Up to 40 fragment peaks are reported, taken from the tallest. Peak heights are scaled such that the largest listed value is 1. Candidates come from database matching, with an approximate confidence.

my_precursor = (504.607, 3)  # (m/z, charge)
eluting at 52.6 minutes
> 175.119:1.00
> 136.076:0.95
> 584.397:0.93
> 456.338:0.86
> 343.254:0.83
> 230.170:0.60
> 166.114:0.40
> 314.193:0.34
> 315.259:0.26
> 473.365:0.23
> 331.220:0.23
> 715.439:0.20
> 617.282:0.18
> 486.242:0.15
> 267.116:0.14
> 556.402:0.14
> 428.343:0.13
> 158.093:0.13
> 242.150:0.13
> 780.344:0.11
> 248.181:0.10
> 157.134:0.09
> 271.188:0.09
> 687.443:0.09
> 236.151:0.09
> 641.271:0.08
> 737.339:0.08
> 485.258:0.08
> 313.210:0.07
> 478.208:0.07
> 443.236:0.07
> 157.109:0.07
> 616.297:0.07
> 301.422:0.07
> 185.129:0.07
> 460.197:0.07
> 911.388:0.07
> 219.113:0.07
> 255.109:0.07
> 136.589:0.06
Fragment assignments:
mz,ion
175.119,y(1)
136.076,imm(Y)
584.397,b(3)
456.338,b(2)
343.254,b(1)
230.170,whole tag
166.114,y(2)^2+
314.193,y(2)-NH3
315.259,a(1)
331.220,y(2)
715.439,b(4)
617.282,y(5)-NH3
486.242,y(4)-NH3
556.402,a(3)
428.343,a(2)
158.093,y(1)-NH3
242.150,int IQ
780.344,y(6)-NH3
687.443,a(4)
485.258,y(4)-H2O
313.210,y(2)-H2O
157.109,y(1)-H2O
616.297,y(5)-H2O
460.197,int MGDR
911.388,y(7)-NH3
Proposed sequence: [+229.1629]-LIQMYMGDRR
P(correct): 99%
Mods: a TMT 6/10/11-plex tag on the N-terminus
Elemental formula: C62[13C]4H111N18[15N]O17S2
Monoisotopic mass: 1510.7951 Da

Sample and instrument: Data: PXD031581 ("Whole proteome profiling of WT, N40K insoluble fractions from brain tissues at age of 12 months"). The origin of the sample is Mus musculus. Sample details: run type: fraction series; material: hippocampus; time: 12 months of age; extract: RIPA-insoluble fraction (8 M urea, 2% SDS); tmt mix: wild type and N40K transgenic; fraction: 34. Proteins were cut into peptides with trypsin. Mass spectrometer Q Exactive HF, fragmentation HCD.